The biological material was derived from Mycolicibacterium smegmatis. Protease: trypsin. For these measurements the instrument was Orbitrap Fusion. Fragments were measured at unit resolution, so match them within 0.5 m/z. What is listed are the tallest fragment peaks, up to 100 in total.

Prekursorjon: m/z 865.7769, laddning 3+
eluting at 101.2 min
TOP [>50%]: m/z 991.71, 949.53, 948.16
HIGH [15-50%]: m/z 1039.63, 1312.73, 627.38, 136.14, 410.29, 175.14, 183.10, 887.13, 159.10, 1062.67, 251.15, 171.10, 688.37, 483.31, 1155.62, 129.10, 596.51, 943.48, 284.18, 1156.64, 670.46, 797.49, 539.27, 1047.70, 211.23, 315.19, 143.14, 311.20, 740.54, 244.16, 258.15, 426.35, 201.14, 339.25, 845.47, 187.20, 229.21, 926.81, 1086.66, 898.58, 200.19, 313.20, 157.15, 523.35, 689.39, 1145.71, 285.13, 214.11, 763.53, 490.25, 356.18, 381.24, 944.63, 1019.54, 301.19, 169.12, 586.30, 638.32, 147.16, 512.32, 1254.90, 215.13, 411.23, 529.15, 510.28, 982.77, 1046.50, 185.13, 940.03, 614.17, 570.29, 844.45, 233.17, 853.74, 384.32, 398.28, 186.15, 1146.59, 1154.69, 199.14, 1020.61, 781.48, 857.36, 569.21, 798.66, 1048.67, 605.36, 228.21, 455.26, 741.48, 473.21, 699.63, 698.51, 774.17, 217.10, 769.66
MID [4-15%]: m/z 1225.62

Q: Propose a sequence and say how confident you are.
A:
  GLSEGGIPIGAALFSADGELLGSGHNR, probability 99%

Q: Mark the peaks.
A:
143.14,a2
157.15,y1-H2O
171.10,b2
175.14,y1
258.15,b3
426.35,y3
483.31,y4
570.29,y5
627.38,y6
740.54,y7
741.48,y7 isotope
991.71,y20^2+
1039.63,y10
1225.62,y12
1312.73,y13

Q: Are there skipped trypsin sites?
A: It has none.

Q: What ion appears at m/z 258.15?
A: m/z: 258.15 | Ion: b3 | Description: the first 3 residues (GLS), charge 1+

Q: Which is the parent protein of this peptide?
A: Cytosine deaminase (MSMEI_4569, I7GCP7), residues 25 to 51 (not unique: other genes encoding it, 1).

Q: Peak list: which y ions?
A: y1, y3, y4, y5, y6, y7, y10, y12, y13 and y20.